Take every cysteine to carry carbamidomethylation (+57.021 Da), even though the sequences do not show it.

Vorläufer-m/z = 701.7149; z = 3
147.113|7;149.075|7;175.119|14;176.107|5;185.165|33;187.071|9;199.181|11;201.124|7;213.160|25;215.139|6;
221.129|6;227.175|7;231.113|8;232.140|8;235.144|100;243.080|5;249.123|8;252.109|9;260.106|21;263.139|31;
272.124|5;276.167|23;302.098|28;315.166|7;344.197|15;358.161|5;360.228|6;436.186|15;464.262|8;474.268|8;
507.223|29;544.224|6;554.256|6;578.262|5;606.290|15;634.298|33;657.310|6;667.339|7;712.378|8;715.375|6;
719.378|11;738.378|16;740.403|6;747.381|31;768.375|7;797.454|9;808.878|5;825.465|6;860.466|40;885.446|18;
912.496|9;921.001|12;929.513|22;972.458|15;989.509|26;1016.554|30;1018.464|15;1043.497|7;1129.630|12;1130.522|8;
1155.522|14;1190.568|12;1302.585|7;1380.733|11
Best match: YVFTLVGGHISPILVACEK [99%]
Calculated mass: 2102.1234 Da
Mass error: -0.3 ppm
Explained intensity: 34%
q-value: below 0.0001
Residues the ladder does not order: Y1-V2, F3-L5, G7-H9, P12-I13, C17-E18
Labelled peaks:
ion	m/z
y1	147.11
a2	235.14
int. GGH	252.11
b2	263.14
y3	436.19
y4	507.22
y5	606.29
y6	719.38
y14 2+	740.40
y17 2+	921.00
y8	929.51
y9	1016.55
y10	1129.63
y13	1380.73
Likely co-fragmented peptide: MQLLSNLFHGMDENTPVR (3+, m/z 701.34): y1 175.12, b2 260.11, y6 715.38, y9 1018.46, y10 1155.52, y11 1302.59

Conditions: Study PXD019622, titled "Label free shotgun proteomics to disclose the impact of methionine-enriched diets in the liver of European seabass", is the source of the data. The sample was prepared from Dicentrarchus labrax. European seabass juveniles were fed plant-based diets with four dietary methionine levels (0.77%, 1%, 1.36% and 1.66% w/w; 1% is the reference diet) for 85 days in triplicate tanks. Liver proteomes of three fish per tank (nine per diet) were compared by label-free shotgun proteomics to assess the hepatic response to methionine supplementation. Experimental condition: material: liver; time: 85 days of feeding. The digesting enzyme was trypsin. MS/MS acquired on Q Exactive.